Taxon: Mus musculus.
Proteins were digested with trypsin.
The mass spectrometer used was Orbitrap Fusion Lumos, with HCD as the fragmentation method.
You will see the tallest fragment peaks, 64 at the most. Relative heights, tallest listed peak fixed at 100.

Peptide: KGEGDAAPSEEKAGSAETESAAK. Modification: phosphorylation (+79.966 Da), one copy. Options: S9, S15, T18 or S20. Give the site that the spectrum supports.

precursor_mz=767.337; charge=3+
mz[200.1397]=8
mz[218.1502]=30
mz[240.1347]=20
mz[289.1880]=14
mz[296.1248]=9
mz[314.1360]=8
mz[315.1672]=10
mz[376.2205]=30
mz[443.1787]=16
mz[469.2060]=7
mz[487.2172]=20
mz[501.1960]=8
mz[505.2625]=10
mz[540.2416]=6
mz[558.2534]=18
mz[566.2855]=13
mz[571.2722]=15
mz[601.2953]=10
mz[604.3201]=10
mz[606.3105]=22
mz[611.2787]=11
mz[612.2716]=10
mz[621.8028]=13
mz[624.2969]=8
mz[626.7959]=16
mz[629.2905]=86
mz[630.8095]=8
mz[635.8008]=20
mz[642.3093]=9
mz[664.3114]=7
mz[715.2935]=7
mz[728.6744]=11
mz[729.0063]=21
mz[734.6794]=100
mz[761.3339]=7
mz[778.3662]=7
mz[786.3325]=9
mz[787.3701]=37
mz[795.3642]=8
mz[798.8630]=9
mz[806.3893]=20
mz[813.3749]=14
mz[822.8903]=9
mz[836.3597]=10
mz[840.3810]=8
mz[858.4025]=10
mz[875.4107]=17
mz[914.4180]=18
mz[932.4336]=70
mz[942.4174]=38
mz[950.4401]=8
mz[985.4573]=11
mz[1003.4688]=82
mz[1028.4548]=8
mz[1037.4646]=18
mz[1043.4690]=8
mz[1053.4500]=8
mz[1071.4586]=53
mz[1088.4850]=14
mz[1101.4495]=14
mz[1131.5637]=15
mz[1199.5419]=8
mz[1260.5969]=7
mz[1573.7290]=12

It sits on S15: KGEGDAAPSEEKAGS(ph)AETESAAK. y6 at 606.3105 and y8 at 806.3893 can be matched with the modification on S15, but not with it on T18. For y4 at 376.2205, y6 at 606.3105 and y8 at 806.3893, S15 gives a match and placement on S20 gives none. There is a fit between b13++ at 635.8008, b10 at 942.4174 and b11 at 1071.4586 and S15, and none between b13++ at 635.8008, b10 at 942.4174 and b11 at 1071.4586 and S9.

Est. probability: 99%
Fragment ions:
- y2, 218.1502
- y3, 289.1880
- y4, 376.2205
- y5, 505.2625
- y6, 606.3105
- y8, 806.3893
- y11, 1101.4495
- y16++, 836.3597
- b3, 315.1672
- b5, 487.2172
- b6, 558.2534
- b7, 629.2905
- b9, 813.3749
- b10, 942.4174
- b11, 1071.4586
- b13++, 635.8008
- b14++, 664.3114
- y2-H2O, 200.1397
- y9-H3PO4, 875.4107
- y10-H3PO4, 932.4336
- y11-H3PO4, 1003.4688
- y12-H3PO4, 1131.5637
- y12-H3PO4++, 566.2855
- y13-H3PO4++, 630.8095
- y16-H3PO4, 1573.7290
- y16-H3PO4++, 787.3701
- y17-H3PO4++, 822.8903
- y18-H3PO4++, 858.4025
- y22-H3PO4++, 1037.4646
- b5-H2O, 469.2060
- b6-H2O, 540.2416
- b7-H2O, 611.2787
- b9-H2O, 795.3642
- b11-H2O, 1053.4500
- b13-H2O++, 626.7959
- b17-H3PO4++, 798.8630
- b22-H3PO4++, 1028.4548
- a7, 601.2953
- a10, 914.4180
- a11, 1043.4690
- p-H3PO4+++, 734.6794
- p-H2O+++, 761.3339
- internal AAP, 240.1347
- internal PSE-H2O, 296.1248
- internal PSE, 314.1360
- internal PSEE, 443.1787
- internal PSEEK, 571.2722
- internal PSEEKA, 642.3093